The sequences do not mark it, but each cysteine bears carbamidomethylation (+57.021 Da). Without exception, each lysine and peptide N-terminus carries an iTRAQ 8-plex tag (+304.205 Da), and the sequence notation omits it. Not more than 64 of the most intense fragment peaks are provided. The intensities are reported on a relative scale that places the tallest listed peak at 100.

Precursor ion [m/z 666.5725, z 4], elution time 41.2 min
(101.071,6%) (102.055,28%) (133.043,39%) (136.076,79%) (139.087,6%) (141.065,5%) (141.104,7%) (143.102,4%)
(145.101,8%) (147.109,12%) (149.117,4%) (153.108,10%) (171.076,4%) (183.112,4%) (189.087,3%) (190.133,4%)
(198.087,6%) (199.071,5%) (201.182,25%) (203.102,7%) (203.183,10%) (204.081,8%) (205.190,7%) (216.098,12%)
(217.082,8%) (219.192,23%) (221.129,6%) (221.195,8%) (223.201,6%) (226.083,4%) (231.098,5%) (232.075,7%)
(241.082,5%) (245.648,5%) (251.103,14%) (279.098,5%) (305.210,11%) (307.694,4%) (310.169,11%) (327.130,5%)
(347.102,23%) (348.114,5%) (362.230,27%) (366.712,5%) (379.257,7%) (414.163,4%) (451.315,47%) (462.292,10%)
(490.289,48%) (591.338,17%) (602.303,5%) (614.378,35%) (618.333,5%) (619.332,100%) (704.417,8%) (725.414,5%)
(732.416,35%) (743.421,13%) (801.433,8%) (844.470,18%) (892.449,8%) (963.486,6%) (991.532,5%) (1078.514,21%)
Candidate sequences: {"GQELCADYSENTFTEYK": "high"}
Modifications: only the fixed ones
Elemental formula: C102[13C]14H175N27[15N]2O40S
Backbone bonds with an ion: 12 of 16
Order not fixed by the main ion series: Y8-T12
Fragment assignments:
  619.332 b3
  136.076 imm Y
  490.289 b2
  451.315 y1
  133.043 imm C(cam)
  732.416 b4
  614.378 y2
  102.055 imm E
  362.230 b1
  347.102 CAD internal
  1078.514 b7
  844.470 y4
  591.338 a3
  251.103 YS internal
  743.421 y3
  216.098 NT internal
  305.210 whole tag
  462.292 a2
  204.081 CA-28 internal
  217.082 SE internal
  892.449 b5
  704.417 a4
  203.102 TE-28 internal
  232.075 CA internal
  101.071 imm Q
  198.087 NT-18 internal
  963.486 b6
  991.532 y5
  199.071 SE-18 internal
  602.303 b3-17
  725.414 y3-18
  279.098 DY internal
  231.098 TE internal
  307.694 y2^2+
  189.087 SE-28 internal

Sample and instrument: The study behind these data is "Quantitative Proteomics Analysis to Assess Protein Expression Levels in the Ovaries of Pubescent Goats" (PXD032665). Taxon: Capra hircus. Peptides were generated by digestion with trypsin. The instrument used was Q Exactive HF.